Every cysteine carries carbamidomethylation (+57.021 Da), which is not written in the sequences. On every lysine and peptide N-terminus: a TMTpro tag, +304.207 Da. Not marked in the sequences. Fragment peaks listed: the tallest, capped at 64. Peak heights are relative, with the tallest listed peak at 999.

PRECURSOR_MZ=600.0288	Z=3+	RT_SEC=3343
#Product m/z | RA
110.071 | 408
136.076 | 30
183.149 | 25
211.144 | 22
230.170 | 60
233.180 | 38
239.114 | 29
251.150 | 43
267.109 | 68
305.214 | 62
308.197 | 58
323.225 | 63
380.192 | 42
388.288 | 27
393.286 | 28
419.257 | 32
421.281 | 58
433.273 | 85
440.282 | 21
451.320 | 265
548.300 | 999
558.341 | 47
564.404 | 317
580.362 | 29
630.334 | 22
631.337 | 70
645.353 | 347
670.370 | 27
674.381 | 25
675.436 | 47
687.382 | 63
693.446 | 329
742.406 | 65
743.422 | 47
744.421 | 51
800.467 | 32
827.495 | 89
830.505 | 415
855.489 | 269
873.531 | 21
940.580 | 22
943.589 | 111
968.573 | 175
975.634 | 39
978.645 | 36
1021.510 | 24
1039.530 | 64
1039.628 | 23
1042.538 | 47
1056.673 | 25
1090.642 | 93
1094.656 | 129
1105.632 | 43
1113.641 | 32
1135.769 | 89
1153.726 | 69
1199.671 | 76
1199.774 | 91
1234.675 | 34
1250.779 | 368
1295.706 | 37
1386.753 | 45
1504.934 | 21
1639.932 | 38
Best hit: QDPPIIHELK
Match probability: 99%
Modified residues: only the fixed ones; Precursor mass error: +0.0 ppm; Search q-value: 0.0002; Protein: DnaJ (Hsp40) homolog, subfamily B, member 4 (Dnajb4, A0A9K3Y755); Neutral mass: 1797.065 Da
What each peak is:
m/z 110.07: Imm-H
m/z 183.15: int PI-CO
m/z 211.14: int PI
m/z 239.11: int HE-CO
m/z 251.15: int IH
m/z 267.11: int HE
m/z 305.21: cleaved tag
m/z 308.20: int PPI
m/z 380.19: int IHE
m/z 421.28: int PPII
m/z 433.27: b1
m/z 451.32: y1
m/z 548.30: b2
m/z 558.34: int PPIIH
m/z 564.40: y2
m/z 645.35: b3
m/z 674.38: b9^2
m/z 675.44: y3-H2O
m/z 687.38: int PPIIHE
m/z 693.45: y3
m/z 742.41: b4
m/z 827.50: a5
m/z 830.51: y4
m/z 855.49: b5
m/z 940.58: a6
m/z 943.59: y5
m/z 968.57: b6
m/z 1056.67: y6
m/z 1105.63: b7
m/z 1153.73: y7
m/z 1234.68: b8
m/z 1250.78: y8

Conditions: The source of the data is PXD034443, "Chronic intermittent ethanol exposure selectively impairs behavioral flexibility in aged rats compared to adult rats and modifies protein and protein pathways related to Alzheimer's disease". Taxonomy: Rattus norvegicus. Conditions of this sample: material: hippocampus; time: aged (70 weeks old at start); tmt mix: ethanol gavage and water gavage rats; fraction: 23. Peptides were produced with trypsin as the protease. These spectra were measured on Q Exactive HF.